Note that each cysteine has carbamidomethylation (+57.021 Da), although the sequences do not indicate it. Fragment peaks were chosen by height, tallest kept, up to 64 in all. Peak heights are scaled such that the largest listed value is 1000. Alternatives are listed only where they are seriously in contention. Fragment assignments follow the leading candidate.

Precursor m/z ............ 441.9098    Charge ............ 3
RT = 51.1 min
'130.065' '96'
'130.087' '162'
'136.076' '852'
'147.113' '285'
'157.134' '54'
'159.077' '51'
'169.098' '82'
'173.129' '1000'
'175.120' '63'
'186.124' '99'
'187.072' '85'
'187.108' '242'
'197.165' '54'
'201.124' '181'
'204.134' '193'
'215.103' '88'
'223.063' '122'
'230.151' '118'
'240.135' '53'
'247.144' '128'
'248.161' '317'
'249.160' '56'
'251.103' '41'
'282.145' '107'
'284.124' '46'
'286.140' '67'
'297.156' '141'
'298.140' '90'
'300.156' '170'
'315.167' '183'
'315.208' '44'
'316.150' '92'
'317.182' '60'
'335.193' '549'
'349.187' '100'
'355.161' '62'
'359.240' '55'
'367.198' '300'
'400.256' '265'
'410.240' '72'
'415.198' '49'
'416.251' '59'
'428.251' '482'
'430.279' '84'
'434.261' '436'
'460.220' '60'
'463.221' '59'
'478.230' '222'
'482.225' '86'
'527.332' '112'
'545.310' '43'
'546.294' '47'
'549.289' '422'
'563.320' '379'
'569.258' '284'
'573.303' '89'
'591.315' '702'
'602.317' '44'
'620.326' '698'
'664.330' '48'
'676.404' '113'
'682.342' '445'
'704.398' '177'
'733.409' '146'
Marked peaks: [(147.113, "y1"), (248.161, "y2"), (335.193, "y3"), (434.261, "y4"), (549.289, "y5"), (620.326, "y6"), (733.409, "y7"), (186.124, "b2"), (315.167, "b3"), (428.251, "b4"), (591.315, "b5"), (704.398, "b6"), (130.087, "y1-NH3"), (230.151, "y2-H2O"), (317.182, "y3-H2O"), (416.251, "y4-H2O"), (602.317, "y6-H2O"), (169.098, "b2-NH3"), (297.156, "b3-H2O"), (298.140, "b3-NH3"), (410.240, "b4-H2O"), (573.303, "b5-H2O"), (400.256, "a4"), (563.320, "a5"), (676.404, "a6"), (159.077, "internal GE-CO"), (187.072, "internal GE"), (187.108, "internal VS"), (215.103, "internal DV"), (282.145, "internal GEI-H2O"), (286.140, "internal ADV"), (300.156, "internal GEI"), (463.221, "internal GEIY"), (136.076, "immonium Y")]
Best match: KGEIYLADVSTK (0.99)
Mods: none; Calculated monoisotopic mass: 1322.7082 Da; Matched intensity: 65%; Bonds covered: 10 of 11; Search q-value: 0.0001; Protein: Mitochondrial outer membrane protein porin of 36 kDa (KK1_014833, A0A151SX94); Organism: Cajanus cajan; Precursor neutral mass: 1322.708 Da; Residues whose order the peaks leave open: K1-G2

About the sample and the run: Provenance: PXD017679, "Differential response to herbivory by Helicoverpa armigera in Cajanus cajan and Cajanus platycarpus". Taxonomy: Cajanus cajan. Experimental condition: material: leaf. The digestion used trypsin. Tandem mass spectra were obtained on Q Exactive HF.